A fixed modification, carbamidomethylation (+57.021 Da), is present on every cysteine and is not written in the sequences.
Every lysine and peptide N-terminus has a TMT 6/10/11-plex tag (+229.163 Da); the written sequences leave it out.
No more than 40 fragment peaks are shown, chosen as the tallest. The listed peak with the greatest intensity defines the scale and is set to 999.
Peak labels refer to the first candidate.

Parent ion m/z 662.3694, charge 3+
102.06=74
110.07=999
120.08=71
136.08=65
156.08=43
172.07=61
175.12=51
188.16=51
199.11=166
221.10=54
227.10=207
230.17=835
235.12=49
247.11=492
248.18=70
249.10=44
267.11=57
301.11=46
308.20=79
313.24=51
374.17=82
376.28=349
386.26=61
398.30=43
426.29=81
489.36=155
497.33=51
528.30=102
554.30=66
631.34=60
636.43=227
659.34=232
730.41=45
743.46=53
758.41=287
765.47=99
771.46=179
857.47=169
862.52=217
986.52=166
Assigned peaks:
376.28	y1
489.36	y2
636.43	y3
765.47	y4
862.52	y5
528.30	b3
659.34	b4
758.41	b5
857.47	b6
986.52	b7
631.34	a4
730.41	a5
199.11	PE-CO internal
227.10	PE internal
235.12	HP internal
249.10	EH-H2O internal
267.11	EH internal
374.17	PEF internal
102.06	immonium E
110.07	immonium H
120.08	immonium F
230.17	cleaved tag
Ranking: {"PNSMVVEHPEFLK": "99%"}
Molecular formula: C85[13C]8H147N19[15N]2O24S
Mass error: +0.3 ppm
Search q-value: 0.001
Stretches of unproven order: P1-S3

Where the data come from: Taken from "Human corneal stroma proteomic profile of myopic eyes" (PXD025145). The sample derives from Homo sapiens. Sample conditions: run type: fraction series; material: corneal stroma tissue (surgical lenticule); clinical group: myopia; tmt channels: low myopia (3 pools) and high myopia (3 pools); fraction: fraction 8. Proteolytic enzyme: trypsin. Mass spectrometer: Q Exactive. Fragmentation method: HCD.